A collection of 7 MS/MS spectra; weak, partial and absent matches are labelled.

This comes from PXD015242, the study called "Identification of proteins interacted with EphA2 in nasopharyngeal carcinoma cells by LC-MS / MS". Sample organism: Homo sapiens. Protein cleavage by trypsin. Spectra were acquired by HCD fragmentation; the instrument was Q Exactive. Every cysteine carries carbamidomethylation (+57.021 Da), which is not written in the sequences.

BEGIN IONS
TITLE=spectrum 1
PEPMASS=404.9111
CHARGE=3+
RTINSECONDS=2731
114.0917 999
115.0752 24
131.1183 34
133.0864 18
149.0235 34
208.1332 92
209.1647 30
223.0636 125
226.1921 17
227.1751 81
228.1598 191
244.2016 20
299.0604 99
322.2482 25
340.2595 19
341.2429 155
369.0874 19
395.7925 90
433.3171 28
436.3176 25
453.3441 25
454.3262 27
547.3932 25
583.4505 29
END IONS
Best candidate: ILLIKNMDPR (fairly high)
Modified residues: none
Elemental formula: C54H97N15O14S
Theoretical neutral mass: 1211.7060 Da
Matched intensity: 8%
Cleavages seen: 3 of 9
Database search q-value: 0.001
Peak assignments:
| m/z | ion |
|---|---|
| 227.1751 | b2 |
| 340.2595 | b3 |
| 453.3441 | b4 |
| 209.1647 | b2-H2O |
| 322.2482 | b3-H2O |

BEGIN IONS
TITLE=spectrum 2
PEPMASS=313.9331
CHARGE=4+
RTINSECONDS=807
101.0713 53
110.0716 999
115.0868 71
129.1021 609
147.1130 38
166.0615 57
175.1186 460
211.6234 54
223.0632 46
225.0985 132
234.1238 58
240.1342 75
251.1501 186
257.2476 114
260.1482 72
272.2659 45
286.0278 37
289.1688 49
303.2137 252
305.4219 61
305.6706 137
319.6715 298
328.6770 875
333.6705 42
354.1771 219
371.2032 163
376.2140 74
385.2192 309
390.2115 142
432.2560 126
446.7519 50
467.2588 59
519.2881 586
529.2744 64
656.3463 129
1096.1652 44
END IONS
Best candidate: KQNLLHSEKR (high)
Modified residues: none
Elemental formula: C53H93N19O16
Theoretical neutral mass: 1251.7048 Da
Matched intensity: 75%
Cleavages seen: 7 of 9
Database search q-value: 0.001
Peak assignments:
| m/z | ion |
|---|---|
| 175.1186 | y1 |
| 303.2137 | y2 |
| 432.2560 | y3 |
| 519.2881 | y4 |
| 260.1482 | y4(2+) |
| 656.3463 | y5 |
| 328.6770 | y5(2+) |
| 385.2192 | y6(2+) |
| 371.2032 | b3 |
| 319.6715 | y5-H2O(2+) |
| 376.2140 | y6-H2O(2+) |
| 240.1342 | b2-NH3 |
| 354.1771 | b3-NH3 |
| 467.2588 | b4-NH3 |
| 225.0985 | int. HS |
| 251.1501 | int. LH |
| 101.0713 | immonium Q |
| 110.0716 | immonium H |

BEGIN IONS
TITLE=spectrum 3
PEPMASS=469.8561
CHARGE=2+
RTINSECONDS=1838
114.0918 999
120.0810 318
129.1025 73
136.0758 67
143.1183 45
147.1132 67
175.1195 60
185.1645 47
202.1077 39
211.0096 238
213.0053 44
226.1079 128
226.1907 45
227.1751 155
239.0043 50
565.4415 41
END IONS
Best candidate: LLLLLLLK (very low); or LILLLLLK (very low); or LILILLIK (very low); or ILLLLLIK (very low)
Mass alone cannot separate the I and L versions.
Peak assignments for the leading candidate:
| m/z | ion |
|---|---|
| 147.1132 | y1 |
| 227.1751 | b2 |
| 129.1025 | y1-H2O |

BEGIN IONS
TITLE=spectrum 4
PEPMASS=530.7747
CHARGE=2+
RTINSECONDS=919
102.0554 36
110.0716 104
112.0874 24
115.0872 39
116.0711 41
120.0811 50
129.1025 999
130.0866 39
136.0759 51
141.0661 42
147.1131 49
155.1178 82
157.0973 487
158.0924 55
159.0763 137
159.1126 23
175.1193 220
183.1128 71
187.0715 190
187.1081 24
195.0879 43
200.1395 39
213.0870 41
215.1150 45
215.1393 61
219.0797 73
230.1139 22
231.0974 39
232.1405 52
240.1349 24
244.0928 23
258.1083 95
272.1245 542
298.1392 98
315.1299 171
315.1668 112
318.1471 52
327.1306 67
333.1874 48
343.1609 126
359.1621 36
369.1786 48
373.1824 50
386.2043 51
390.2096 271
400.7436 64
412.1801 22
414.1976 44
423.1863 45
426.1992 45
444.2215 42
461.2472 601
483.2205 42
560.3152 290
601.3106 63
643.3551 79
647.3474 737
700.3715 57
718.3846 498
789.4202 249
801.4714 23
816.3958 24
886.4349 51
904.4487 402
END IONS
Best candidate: QVDADTKAGR (fairly high)
Modified residues: none
Elemental formula: C42H73N15O17
Theoretical neutral mass: 1059.5309 Da
Matched intensity: 25%
Cleavages seen: 4 of 9
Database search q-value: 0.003
Peak assignments:
| m/z | ion |
|---|---|
| 175.1193 | y1 |
| 232.1405 | y2 |
| 647.3474 | y6 |
| 718.3846 | y7 |
| 343.1609 | b3 |
| 414.1976 | b4 |
| 886.4349 | b9 |
| 158.0924 | y1-NH3 |
| 215.1150 | y2-NH3 |
| 700.3715 | y7-H2O |
| 200.1395 | a2 |
| 315.1668 | a3 |
| 386.2043 | a4 |
| 112.0874 | immonium R-NH3 |

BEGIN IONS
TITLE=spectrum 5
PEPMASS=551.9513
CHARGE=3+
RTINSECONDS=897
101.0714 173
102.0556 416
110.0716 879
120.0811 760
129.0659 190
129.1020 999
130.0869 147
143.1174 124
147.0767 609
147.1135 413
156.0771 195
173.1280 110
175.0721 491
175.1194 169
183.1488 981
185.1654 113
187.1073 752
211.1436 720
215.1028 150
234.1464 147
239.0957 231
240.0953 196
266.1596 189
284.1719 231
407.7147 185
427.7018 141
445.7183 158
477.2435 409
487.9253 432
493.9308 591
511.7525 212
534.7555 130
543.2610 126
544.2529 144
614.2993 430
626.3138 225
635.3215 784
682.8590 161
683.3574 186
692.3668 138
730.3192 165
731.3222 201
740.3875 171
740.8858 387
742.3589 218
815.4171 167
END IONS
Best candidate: unidentified

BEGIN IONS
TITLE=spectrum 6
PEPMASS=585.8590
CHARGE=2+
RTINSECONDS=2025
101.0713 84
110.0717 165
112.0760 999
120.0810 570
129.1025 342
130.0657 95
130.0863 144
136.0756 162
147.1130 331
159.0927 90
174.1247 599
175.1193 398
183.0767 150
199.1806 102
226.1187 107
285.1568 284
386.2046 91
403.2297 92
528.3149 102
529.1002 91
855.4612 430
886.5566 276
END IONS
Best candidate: no peptide assigned

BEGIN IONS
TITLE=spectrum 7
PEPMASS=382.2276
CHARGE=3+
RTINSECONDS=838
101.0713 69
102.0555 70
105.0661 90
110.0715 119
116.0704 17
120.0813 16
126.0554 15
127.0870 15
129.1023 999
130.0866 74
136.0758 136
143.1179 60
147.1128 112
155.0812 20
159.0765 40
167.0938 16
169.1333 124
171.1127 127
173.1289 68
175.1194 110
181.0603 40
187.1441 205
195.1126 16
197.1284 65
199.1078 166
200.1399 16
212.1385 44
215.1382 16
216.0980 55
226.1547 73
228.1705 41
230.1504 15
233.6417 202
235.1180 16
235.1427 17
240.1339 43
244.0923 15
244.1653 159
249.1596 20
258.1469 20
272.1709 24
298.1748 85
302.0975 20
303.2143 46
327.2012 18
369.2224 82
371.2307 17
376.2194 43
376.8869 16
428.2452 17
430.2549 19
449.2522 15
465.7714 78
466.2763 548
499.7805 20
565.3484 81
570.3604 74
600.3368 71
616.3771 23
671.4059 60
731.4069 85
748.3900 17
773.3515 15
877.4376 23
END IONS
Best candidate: TLAKDEALKR (fairly high)
Modified residues: none
Elemental formula: C49H89N15O16
Theoretical neutral mass: 1143.6612 Da
Matched intensity: 15%
Cleavages seen: 6 of 9
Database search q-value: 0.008
Peak assignments:
| m/z | ion |
|---|---|
| 175.1194 | y1 |
| 303.2143 | y2 |
| 616.3771 | y5 |
| 731.4069 | y6 |
| 430.2549 | y7(2+) |
| 465.7714 | y8(2+) |
| 215.1382 | b2 |
| 200.1399 | y3-NH3(2+) |
| 197.1284 | b2-H2O |
| 187.1441 | a2 |
| 376.2194 | parent-H2O(3+) |
| 102.0555 | immonium E |